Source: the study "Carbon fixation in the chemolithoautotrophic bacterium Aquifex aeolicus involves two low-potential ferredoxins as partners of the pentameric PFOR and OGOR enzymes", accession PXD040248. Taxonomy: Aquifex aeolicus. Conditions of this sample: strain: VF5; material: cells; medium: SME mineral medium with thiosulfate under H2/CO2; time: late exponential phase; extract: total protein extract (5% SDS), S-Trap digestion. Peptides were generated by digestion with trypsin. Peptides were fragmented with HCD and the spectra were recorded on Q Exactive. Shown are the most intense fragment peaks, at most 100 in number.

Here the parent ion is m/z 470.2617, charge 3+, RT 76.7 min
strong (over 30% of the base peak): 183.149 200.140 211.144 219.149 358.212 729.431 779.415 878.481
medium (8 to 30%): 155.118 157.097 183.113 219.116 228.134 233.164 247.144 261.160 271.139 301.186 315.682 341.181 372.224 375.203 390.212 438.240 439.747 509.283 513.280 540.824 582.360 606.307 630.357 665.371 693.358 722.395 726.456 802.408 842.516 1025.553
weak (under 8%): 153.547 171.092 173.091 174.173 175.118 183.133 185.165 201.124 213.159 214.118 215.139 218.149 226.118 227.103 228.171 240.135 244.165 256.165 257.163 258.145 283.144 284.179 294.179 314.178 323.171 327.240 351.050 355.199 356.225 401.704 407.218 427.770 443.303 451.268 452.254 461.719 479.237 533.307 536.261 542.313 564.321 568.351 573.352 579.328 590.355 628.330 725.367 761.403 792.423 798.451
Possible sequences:
  GVNIFVGGGVAHGPK (0.99)
Modifications: none; Molecular formula: C64H101N19O17; Monoisotopic mass: 1407.7623 Da; Error: +0.7 ppm; Protein match: Large ribosomal subunit protein uL4 (rplD, O66432); Position in protein: 68-82
Explained peaks: b2 = 157.10 | internal VGG = 214.12 | internal GVA = 228.13 | y2 = 244.17 | b3 = 271.14 | y3 = 301.19 | internal NIF = 375.20 | y9²⁺ = 390.21 | y4 = 438.24 | y10²⁺ = 439.75 | y5 = 509.28 | y11²⁺ = 513.28 | b6 = 630.36 | y7 = 665.37 | y8 = 722.40 | y9 = 779.42 | y10 = 878.48 | y11 = 1025.55